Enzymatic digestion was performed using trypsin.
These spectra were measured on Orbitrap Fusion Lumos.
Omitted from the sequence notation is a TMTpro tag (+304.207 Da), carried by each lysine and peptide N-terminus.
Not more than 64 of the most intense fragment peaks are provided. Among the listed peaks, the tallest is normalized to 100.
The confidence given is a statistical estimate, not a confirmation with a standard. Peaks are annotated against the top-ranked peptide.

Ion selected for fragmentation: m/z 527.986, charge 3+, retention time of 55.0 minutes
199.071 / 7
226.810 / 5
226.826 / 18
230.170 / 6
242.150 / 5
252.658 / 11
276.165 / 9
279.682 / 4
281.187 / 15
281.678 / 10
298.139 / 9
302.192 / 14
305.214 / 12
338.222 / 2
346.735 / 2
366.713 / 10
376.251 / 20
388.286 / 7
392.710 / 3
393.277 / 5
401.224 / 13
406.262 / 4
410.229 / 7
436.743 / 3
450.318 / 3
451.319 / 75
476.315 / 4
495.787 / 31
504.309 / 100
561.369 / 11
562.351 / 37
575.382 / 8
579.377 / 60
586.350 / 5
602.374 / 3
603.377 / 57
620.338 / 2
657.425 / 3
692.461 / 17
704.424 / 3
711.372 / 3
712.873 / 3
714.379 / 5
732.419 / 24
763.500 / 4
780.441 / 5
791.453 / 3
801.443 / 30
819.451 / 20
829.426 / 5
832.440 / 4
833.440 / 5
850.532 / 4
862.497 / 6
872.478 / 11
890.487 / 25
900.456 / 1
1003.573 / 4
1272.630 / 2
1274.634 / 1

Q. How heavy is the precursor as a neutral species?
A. 1580.936 Da, i.e. (m/z − 1.00728) × 3.

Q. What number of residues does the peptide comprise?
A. 9 amino acid residues.

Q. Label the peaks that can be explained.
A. 451.32 (y(1)) | 579.38 (y(2)) | 692.46 (y(3)) | 346.74 (y(3)^2) | 763.50 (y(4)) | 850.53 (y(5)) | 376.25 (b(1)) | 504.31 (b(2)) | 603.38 (b(3)) | 732.42 (b(4)) | 819.45 (b(5)) | 890.49 (b(6)) | 1003.57 (b(7)) | 561.37 (y(2)-H2O) | 562.35 (y(2)-NH3) | 281.68 (y(2)-NH3^2) | 338.22 (y(3)-NH3^2) | 586.35 (b(3)-NH3) | 801.44 (b(5)-H2O) | 872.48 (b(6)-H2O) | 476.32 (a(2)) | 575.38 (a(3)) | 704.42 (a(4)) | 791.45 (a(5)) | 862.50 (a(6)) | 242.15 (internal-LQ) | 305.21 (intact tag)

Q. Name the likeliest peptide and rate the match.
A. AQVESALQK, 99%